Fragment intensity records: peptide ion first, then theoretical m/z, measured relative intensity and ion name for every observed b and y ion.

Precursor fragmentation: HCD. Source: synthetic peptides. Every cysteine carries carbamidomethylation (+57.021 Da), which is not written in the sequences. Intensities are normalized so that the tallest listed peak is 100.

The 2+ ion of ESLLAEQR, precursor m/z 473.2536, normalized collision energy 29
175.119   6 y1
217.082   9 b2
303.178   21 y2
308.674   5 y5^2
330.166   8 b3
365.216   2 y6^2
432.220   29 y3
443.250   1 b4
503.257   100 y4
514.287   1 b5
616.341   53 y5
729.425   17 y6
816.457   5 y7

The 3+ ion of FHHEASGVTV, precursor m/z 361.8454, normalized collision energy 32
110.071   63 Imm-H
118.086   100 y1
219.134   28 y2
285.135   36 b2
383.667   22 b7^2
422.194   32 b3
551.236   22 b4
622.273   20 b5
766.327   48 b7

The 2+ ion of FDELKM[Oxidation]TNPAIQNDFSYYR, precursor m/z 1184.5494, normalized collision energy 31
175.119   12 y1
263.103   26 b2
338.182   11 y2
392.145   71 b3
501.246   8 y3
505.229   33 b4
588.278   14 y4
633.324   9 b5
735.346   39 y5
780.360   14 b6
850.373   11 y6
881.407   11 b7
932.438   26 y15^2
964.416   24 y7
988.980   12 y16^2
995.450   24 b8
1053.502   9 y17^2
1092.474   55 y8
1205.559   19 y9
1276.596   17 y10
1276.624   17 b11
1373.648   100 y11
1487.691   22 y12
1588.739   14 y13
1735.774   5 y14

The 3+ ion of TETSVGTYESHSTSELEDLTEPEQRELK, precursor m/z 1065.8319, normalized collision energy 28
147.113   11 y1
231.098   74 b2
260.197   10 y2
332.145   23 b3
419.177   10 b4
450.251   19 y7^2
514.772   6 y8^2
518.246   3 b5
545.341   6 y4
565.296   4 y9^2
621.838   12 y10^2
673.399   13 y5
679.352   4 y11^2
800.415   6 y13^2
802.442   5 y6
899.495   100 y7
919.900   3 b17^2
958.976   3 y16^2
1002.492   17 y17^2
1028.537   24 y8
1071.021   19 y18^2
1114.537   28 y19^2
1129.585   33 y9
1179.059   16 y20^2
1242.669   21 y10
1260.590   21 y21^2
1311.114   17 y22^2
1339.625   75 y23^2
1357.696   14 y11
1389.159   16 y24^2
1432.675   14 y25^2
1483.199   18 y26^2
1486.738   8 y12
1599.822   4 y13

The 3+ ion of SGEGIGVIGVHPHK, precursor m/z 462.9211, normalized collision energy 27
145.061   51 b2
147.113   11 y1
191.116   2 y3^2
259.645   2 y4^2
274.103   25 b3
284.172   9 y2
309.180   1 y5^2
331.125   20 b4
337.690   11 y6^2
381.224   35 y3
394.232   43 y7^2
443.767   11 y8^2
444.209   6 b5
472.277   100 y9^2
518.283   11 y4
528.819   18 y10^2
557.330   77 y11^2
600.299   3 b7
617.352   7 y5
621.851   29 y12^2
650.362   27 y13^2
674.373   53 y6
787.457   46 y7
886.526   3 y8
943.547   17 y9

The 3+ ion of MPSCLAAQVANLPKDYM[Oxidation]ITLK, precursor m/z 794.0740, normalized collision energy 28
147.113   18 y1
229.101   16 b2
260.197   13 y2
316.133   19 b3
361.245   18 y3
476.163   21 b4
562.805   55 y9^2
589.247   17 b5
619.347   10 y10^2
660.284   6 b6
676.368   8 y11^2
711.887   15 y12^2
731.321   9 b7
761.421   16 y13^2
784.427   13 y6
825.450   18 y14^2
859.380   27 b8
860.969   50 y15^2
896.487   100 y16^2
899.454   14 y7
953.029   58 y17^2
958.448   8 b9
1029.486   8 b10
1033.045   36 y18^2
1076.561   75 y19^2
1124.602   80 y9
1125.087   30 y20^2
1143.529   14 b11
1256.613   8 b12
1351.729   10 y11
1422.766   13 y12

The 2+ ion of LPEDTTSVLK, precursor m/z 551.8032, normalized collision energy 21
147.113   3 y1
211.144   6 b2
260.197   2 y2
340.187   2 b3
359.265   1 y3
446.297   1 y4
446.735   1 y8^2
455.214   2 b4
495.261   100 y9^2
547.345   1 y5
556.261   1 b5
648.393   2 y6
657.309   1 b6
744.341   1 b7
763.420   4 y7
843.409   1 b8
892.462   11 y8
956.494   1 b9
989.515   6 y9

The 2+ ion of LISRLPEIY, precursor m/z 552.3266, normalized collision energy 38
182.081   52 y1
227.175   6 b2
295.165   9 y2
470.309   15 b4
521.261   6 y4
583.393   7 b5
809.488   100 b7
877.478   48 y7
922.572   10 b8
990.562   7 y8